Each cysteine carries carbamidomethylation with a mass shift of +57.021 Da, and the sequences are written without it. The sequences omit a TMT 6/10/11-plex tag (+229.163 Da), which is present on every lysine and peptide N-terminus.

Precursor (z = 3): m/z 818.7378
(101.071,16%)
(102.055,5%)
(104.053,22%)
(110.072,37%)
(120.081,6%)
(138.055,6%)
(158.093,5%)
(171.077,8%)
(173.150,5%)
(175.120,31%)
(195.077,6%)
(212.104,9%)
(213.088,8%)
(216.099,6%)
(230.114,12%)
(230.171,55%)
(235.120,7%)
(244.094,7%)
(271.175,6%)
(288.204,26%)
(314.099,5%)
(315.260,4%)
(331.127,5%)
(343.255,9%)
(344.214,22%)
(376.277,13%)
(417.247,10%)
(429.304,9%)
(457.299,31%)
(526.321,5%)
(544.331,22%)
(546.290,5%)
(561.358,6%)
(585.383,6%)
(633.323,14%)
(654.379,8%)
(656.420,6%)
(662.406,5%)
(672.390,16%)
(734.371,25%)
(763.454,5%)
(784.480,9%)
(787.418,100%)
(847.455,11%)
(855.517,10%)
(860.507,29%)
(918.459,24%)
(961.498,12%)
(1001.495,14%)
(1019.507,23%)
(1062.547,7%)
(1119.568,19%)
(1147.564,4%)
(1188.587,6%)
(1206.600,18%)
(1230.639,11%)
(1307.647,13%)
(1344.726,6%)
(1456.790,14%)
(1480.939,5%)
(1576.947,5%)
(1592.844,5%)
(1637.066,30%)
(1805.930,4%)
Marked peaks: y1 175.120, y2 288.204, y3 417.247, y4 546.290, y5 633.323, y6 734.371, y7 847.455, y8 961.498, y9 1062.547, y10 1119.568, y11 1206.600, y12 1307.647, b1 344.214, b2 457.299, b3 544.331, b4 672.390, b5 787.418, b6 918.459, b7 1019.507, b8 1147.564, y1-NH3 158.093, y2-NH3 271.175, y11-H2O 1188.587, b3-H2O 526.321, b4-H2O 654.379, b7-H2O 1001.495, a2 429.304, internal TQ-H2O 212.104, internal SQ 216.099, internal TQ 230.114, internal QD 244.094, internal SQD 331.127, imm Q 101.071, imm E 102.055, imm M 104.053, intact tag 230.171
Sequence: NISQDMTQTSGTNLTSEELR
Posterior probability: 0.99
Modified residues: only the fixed ones
Explained intensity: 70%
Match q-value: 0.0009
Protein match: Ataxin-3 (ATXN3, P54252)
Location: 263-282
Precursor neutral mass: 2453.192 Da

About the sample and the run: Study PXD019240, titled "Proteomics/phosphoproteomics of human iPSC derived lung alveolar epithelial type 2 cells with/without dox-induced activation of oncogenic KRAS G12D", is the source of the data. The biological source of the sample is Homo sapiens. Recorded for this sample: strain: iPSC line with NKX2-1 GFP and SFTPC tdTomato reporters; material: iPSC-derived alveolar epithelial type 2 cells; genotype: doxycycline-inducible KRAS G12D in AAVS1; extract: whole proteome; tmt mix: doxycycline vs vehicle. Protein digestion was performed with trypsin. Spectrometer: Q Exactive HF-X. Where isotope peaks gave a fragment's charge, it was converted to its singly charged m/z.